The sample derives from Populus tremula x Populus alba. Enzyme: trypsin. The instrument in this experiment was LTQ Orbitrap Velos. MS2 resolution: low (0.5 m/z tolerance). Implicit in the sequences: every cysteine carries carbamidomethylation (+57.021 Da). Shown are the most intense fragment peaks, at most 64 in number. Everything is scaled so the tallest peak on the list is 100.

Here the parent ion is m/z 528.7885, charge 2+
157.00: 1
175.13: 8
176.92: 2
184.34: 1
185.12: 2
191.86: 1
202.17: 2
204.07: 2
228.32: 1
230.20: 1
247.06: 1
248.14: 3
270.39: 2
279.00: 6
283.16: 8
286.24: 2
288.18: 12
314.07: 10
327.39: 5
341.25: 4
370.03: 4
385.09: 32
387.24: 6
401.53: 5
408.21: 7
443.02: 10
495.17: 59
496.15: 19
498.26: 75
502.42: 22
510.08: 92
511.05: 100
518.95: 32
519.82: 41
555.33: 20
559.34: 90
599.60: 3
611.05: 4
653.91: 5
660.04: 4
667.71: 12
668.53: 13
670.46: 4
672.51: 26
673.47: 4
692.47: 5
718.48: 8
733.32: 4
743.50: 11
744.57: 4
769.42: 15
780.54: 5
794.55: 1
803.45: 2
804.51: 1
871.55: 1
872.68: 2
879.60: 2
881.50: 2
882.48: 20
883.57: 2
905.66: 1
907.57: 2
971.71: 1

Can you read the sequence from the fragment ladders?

Given a precursor m/z of 528.7885 and a charge of 2+, the neutral mass equals 1055.562 Da.

Reading from the C-terminal end, the y series starts at water plus a proton (19.018):
y1 175.13: +156.11 = R
y2 288.18: +113.05 = L/I
y3 387.24: +99.06 = V
y4 502.42: +115.18 = D
y5 559.34: +56.92 = G
y6 672.51: +113.17 = L/I
y7 743.50: +70.99 = A
Taking the last y ion from MH+ leaves 313.07 = a gap that this step does not resolve

Here is the b series, read from the N-terminus and starting from a proton (1.007):
b(n) 314.07: +313.06 = a gap that this step does not resolve
b(n) 385.09: +71.02 = A
b(n) 498.26: +113.17 = L/I
b(n) 555.33: +57.07 = G
b(n) 670.46: +115.13 = D
b(n) 769.42: +98.96 = V
b(n) 882.48: +113.06 = L/I
From the end of the b ladder to the whole peptide (MH+, less water): 156.08 = R

From these steps alone: {313.06}ALGDVLR. L stands for leucine or isoleucine, which have the same mass.

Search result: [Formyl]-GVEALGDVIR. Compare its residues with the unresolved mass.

313.06 = [Formyl]-GVE (calculated 313.127)
Total: 1055.561 Da calculated, 1055.562 Da from the precursor.

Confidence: probable
Labelled peaks:
y1+ 175.13
y2+ 288.18
y3+ 387.24
y4+ 502.42
y5+ 559.34
y6+ 672.51
y7+ 743.50
b3+ 314.07
b4+ 385.09
b5+ 498.26
b6+ 555.33
b7+ 670.46
b8+ 769.42
b9+ 882.48
a3+ 286.24
prec-H2O++ 519.82
y6+ isotope 673.47
y7+ isotope 744.57
b9+ isotope 883.57